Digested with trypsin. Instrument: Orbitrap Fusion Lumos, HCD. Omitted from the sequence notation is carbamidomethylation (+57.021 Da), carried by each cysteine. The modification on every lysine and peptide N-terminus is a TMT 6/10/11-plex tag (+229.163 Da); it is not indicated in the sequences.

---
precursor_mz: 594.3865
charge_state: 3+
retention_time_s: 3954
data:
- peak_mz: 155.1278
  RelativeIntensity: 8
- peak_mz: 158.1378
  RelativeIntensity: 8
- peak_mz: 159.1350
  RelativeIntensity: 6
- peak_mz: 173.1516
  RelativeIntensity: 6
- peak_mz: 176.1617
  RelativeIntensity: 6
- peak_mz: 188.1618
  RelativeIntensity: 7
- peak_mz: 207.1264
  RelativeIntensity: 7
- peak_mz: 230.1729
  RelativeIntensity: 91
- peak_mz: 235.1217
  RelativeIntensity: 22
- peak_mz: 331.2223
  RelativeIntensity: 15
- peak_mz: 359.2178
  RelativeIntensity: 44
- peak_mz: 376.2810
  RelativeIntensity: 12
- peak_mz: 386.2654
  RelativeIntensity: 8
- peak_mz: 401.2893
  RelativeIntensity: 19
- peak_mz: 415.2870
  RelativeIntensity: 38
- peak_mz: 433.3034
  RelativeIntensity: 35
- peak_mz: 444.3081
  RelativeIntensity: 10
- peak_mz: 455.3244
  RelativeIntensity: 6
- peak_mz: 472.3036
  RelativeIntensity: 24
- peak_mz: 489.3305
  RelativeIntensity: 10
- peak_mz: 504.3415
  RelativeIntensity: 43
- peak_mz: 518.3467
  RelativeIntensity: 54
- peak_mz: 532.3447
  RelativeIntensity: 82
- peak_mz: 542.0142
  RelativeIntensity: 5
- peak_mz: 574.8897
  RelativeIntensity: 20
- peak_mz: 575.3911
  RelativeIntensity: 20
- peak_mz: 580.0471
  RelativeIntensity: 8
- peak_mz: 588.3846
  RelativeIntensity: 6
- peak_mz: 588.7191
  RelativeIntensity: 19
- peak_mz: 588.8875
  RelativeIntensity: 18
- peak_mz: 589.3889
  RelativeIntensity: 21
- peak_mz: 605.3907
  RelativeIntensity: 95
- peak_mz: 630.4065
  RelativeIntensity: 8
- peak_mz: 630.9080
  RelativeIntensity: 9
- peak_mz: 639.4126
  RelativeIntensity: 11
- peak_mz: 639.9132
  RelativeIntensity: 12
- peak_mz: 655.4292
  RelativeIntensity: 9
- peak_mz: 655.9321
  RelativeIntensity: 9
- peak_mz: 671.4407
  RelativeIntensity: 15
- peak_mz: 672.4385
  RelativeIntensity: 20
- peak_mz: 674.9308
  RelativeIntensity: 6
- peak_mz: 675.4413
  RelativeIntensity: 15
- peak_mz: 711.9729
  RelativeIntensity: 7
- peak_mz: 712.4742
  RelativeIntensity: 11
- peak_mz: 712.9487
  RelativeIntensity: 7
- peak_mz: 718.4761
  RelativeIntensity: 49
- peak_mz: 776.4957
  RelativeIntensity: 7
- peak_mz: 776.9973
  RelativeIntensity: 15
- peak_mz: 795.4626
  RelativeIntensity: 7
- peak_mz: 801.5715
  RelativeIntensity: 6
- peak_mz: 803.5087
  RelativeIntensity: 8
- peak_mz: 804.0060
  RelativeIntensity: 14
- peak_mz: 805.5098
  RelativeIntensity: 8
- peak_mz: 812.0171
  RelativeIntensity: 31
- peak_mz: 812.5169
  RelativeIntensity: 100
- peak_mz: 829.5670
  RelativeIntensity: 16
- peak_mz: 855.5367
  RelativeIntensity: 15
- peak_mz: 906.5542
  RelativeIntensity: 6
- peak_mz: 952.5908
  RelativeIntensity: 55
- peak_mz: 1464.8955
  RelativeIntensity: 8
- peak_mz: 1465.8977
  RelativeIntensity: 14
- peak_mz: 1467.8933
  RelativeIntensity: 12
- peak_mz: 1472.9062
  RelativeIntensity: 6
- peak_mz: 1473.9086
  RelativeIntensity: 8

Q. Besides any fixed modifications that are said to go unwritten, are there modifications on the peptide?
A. The answer is no.

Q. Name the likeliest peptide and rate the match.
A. EIKPHLTAGK
Estimated confidence: very strong, 99%
Could also be: none close

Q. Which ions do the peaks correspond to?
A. y1 (376.28) | y2 (433.30) | y3 (504.34) | y4 (605.39) | y5 (718.48) | y6 (855.54) | y7 (952.59) | y8++ (655.43) | y9++ (711.97) | b1 (359.22) | b2 (472.30) | b3 (829.57) | b3++ (415.29) | b5++ (532.34) | b6++ (588.89) | b7++ (639.41) | b8++ (674.93) | b7-H2O++ (630.41) | a1 (331.22) | a2 (444.31) | a3 (801.57) | prec-H2O+++ (588.38) | internal PH-CO (207.13) | internal PH (235.12) | internal KP (455.32) | whole tag (230.17) | b6++ isotope (589.39) | b7-H2O++ isotope (630.91) | b7++ isotope (639.91) | y8++ isotope (655.93) | y9++ isotope (712.47)

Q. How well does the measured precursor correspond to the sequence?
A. theoretical_mz=594.3799; error=+11.1 ppm.

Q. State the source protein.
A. Ketol-acid reductoisomerase (NADP(+)) (ilvC, B8FU98), residues 93 to 102.

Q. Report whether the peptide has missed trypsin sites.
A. No missed cleavages.

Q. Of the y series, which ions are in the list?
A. y1, y2, y3, y4, y5, y6, y7, y8 and y9.